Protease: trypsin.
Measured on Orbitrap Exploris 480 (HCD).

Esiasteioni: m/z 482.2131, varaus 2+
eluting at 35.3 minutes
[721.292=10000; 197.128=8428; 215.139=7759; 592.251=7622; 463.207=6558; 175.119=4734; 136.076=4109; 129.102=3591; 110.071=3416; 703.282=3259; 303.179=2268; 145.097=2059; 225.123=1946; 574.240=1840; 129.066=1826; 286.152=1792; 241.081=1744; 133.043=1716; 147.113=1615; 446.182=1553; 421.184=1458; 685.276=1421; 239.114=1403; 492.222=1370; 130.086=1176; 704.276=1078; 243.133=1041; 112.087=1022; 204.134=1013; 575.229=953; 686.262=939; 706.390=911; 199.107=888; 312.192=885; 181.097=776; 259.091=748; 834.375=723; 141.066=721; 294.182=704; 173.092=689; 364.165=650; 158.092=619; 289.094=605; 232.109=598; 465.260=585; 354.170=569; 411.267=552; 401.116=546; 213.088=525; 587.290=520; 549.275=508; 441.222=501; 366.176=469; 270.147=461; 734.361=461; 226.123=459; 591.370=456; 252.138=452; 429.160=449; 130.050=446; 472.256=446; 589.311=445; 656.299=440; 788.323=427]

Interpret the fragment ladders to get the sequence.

The uncharged mass of the precursor at m/z 482.2131 (2+) is 962.412 Da.

y series | from C-terminus | start H2O + H+ (19.018):
y1 175.119: +156.101 = R
y2 303.179: +128.060 = Q
y3 463.207: +160.028 = C(+57.02)
y4 592.251: +129.044 = E
y5 721.292: +129.041 = E
y6 834.375: +113.083 = L/I
From the last y ion to the intact peptide (MH+): 129.04 = E

Sequence matched: ELEEC(cam)QR (theoretical mass 962.413 Da). The ladders do not distinguish L from I.

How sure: 99%
Fragment assignments:
| m/z | ion |
|---|---|
| 175.119 | y1 |
| 303.179 | y2 |
| 463.207 | y3 |
| 592.251 | y4 |
| 721.292 | y5 |
| 834.375 | y6 |
| 243.133 | b2 |
| 158.092 | y1-NH3 |
| 286.152 | y2-NH3 |
| 446.182 | y3-NH3 |
| 574.240 | y4-H2O |
| 575.229 | y4-NH3 |
| 703.282 | y5-H2O |
| 225.123 | b2-H2O |
| 215.139 | a2 |
| 241.081 | internal EE-H2O |
| 259.091 | internal EE |
| 289.094 | internal C(cam)Q |
| 112.087 | immonium R-NH3 |
| 133.043 | immonium C(cam) |